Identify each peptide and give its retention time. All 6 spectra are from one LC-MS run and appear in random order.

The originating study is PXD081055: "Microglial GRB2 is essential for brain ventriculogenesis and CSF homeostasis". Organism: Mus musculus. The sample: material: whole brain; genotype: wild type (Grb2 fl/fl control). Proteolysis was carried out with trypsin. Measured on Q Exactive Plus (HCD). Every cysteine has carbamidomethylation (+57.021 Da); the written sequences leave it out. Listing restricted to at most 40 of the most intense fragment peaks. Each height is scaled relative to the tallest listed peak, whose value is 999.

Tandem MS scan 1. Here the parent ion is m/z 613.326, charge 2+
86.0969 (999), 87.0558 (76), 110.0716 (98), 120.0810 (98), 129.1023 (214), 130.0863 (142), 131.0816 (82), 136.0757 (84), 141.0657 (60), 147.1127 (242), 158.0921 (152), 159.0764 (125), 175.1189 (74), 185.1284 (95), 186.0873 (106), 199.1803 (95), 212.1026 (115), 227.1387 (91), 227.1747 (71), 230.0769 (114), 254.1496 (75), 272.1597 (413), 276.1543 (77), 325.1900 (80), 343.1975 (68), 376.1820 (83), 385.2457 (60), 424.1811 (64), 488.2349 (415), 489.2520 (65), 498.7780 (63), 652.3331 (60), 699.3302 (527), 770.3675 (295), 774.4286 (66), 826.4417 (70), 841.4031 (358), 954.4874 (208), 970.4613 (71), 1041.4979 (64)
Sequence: SAILAAPNPDEK (near certain)
Annotation:
L/I immonium: 86.0969
y6: 699.3302
y4: 488.2349
b3: 272.1597
y8: 841.4031
y7: 770.3675
y1: 147.1127
y1-H2O: 129.1023
y9: 954.4874
y1-NH3: 130.0863
b2: 159.0764
internal-PN: 212.1026
internal-AI: 185.1284
internal-IL-CO: 199.1803
a2: 131.0816
y2: 276.1543
N immonium: 87.0558
b3-H2O: 254.1496
internal-IL: 227.1747
internal-PNPD: 424.1811
b4: 385.2457
b2-H2O: 141.0657
Elution time: 55.3 minutes

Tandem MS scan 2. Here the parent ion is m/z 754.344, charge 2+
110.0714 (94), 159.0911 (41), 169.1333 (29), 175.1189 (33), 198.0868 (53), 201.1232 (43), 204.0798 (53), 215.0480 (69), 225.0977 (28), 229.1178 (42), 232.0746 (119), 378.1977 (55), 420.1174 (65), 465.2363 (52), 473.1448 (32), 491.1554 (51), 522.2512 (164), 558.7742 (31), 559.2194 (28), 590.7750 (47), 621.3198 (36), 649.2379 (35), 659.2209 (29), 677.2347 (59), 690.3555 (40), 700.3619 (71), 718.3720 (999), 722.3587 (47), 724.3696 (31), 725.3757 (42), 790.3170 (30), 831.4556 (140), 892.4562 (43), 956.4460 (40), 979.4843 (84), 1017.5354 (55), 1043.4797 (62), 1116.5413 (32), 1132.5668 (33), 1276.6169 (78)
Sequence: ACGSDWIPVGSSGSK (near certain)
Annotation:
y8: 718.3720
y6: 522.2512
y9: 831.4556
b2: 232.0746
y13: 1276.6169
y8-H2O: 700.3619
internal-CGSD: 420.1174
b6: 677.2347
y4: 378.1977
y10: 1017.5354
a2: 204.0798
b5: 491.1554
W immonium: 159.0911
y7: 621.3198
a6: 649.2379
y11: 1132.5668
b5-H2O: 473.1448
b7: 790.3170
b6-H2O: 659.2209
Elution time: 72.0 minutes

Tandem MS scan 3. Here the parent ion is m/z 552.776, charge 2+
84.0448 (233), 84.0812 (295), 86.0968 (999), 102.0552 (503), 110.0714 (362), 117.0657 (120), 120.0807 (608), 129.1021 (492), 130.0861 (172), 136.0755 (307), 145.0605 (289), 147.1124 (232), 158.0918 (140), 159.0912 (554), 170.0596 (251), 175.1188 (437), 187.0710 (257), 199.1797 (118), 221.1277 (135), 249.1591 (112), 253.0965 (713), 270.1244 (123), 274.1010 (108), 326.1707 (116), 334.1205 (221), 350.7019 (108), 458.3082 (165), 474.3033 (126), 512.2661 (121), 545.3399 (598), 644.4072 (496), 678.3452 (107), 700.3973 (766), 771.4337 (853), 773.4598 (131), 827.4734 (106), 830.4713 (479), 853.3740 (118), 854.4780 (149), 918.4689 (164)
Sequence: WM(ox)APEVVTR (near certain)
Annotation:
y7: 771.4337
y6: 700.3973
W immonium: 159.0912
E immonium: 102.0552
y1: 175.1188
E-H2O immonium: 84.0448
b2: 334.1205
y8: 918.4689
y1-NH3: 158.0918
y4: 474.3033
b2-CH4SO: 270.1244
internal-PEV: 326.1707
y6(2+): 350.7019
Elution time: 66.4 minutes

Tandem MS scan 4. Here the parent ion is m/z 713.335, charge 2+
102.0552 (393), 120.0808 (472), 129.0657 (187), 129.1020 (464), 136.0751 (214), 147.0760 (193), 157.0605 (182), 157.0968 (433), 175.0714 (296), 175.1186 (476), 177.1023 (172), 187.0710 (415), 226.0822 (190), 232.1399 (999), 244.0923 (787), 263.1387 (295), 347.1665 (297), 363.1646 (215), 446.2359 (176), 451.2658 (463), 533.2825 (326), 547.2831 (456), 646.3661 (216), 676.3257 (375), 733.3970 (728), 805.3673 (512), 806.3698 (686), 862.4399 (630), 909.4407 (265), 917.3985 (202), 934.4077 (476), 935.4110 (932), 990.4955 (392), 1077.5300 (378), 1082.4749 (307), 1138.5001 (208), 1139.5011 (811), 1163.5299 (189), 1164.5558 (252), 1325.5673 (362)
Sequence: SSSSSQESLNRPF (near certain)
Annotation:
b3-H2O: 244.0923
y6: 733.3970
y7: 862.4399
F immonium: 120.0808
E immonium: 102.0552
y8: 990.4955
y9: 1077.5300
y4: 533.2825
b2: 175.0714
y2: 263.1387
y10: 1164.5558
y5: 646.3661
a2: 147.0760
b11: 1163.5299
b2-H2O: 157.0605
Elution time: 55.2 minutes

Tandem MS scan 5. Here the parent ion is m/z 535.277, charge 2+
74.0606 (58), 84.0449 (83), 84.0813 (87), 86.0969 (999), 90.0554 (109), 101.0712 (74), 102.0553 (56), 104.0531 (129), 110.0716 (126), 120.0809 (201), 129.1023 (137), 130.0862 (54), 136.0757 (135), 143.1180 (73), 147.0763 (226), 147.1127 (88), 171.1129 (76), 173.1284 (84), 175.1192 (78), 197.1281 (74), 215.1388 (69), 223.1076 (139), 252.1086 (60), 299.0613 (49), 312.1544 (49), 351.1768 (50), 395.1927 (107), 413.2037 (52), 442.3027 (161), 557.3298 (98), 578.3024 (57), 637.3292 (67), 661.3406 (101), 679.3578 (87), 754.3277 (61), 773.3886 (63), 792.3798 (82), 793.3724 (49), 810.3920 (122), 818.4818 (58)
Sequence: GGHVNLTMLGA (near certain)
Annotation:
L/I immonium: 86.0969
y2: 147.0763
M immonium: 104.0531
H immonium: 110.0716
b8: 810.3920
y1: 90.0554
b7-H2O: 661.3406
b7: 679.3578
b8-H2O: 792.3798
internal-LG: 171.1129
internal-LT-H2O: 197.1281
internal-LG-CO: 143.1180
internal-LT: 215.1388
b3: 252.1086
T immonium: 74.0606
b6: 578.3024
b4: 351.1768
b8-NH3: 793.3724
Elution time: 86.3 minutes

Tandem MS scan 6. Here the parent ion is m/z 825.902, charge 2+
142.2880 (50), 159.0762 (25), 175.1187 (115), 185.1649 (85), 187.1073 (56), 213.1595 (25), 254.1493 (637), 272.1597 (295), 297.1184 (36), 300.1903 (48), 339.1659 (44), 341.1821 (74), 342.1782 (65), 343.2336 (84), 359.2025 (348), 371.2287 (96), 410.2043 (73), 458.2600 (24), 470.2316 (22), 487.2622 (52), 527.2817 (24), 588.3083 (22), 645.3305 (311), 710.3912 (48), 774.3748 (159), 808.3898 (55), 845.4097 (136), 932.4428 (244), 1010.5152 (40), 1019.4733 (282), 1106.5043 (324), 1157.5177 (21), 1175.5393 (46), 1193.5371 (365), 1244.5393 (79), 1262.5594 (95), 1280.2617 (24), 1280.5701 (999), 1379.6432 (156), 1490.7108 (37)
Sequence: ASLVSSSSSAEGTQPSR (near certain)
Annotation:
y13: 1280.5701
b3-H2O: 254.1493
y12: 1193.5371
y3: 359.2025
y11: 1106.5043
y6: 645.3305
b3: 272.1597
y10: 1019.4733
y9: 932.4428
y7: 774.3748
y14: 1379.6432
y8: 845.4097
y1: 175.1187
b4: 371.2287
y13-H2O: 1262.5594
internal-LV-CO: 185.1649
a4: 343.2336
y3-NH3: 342.1782
internal-VS: 187.1073
y4: 487.2622
internal-SLV: 300.1903
internal-LV: 213.1595
b2: 159.0762
b5: 458.2600
b6-H2O: 527.2817
y4-NH3: 470.2316
y5: 588.3083
Elution time: 33.9 minutes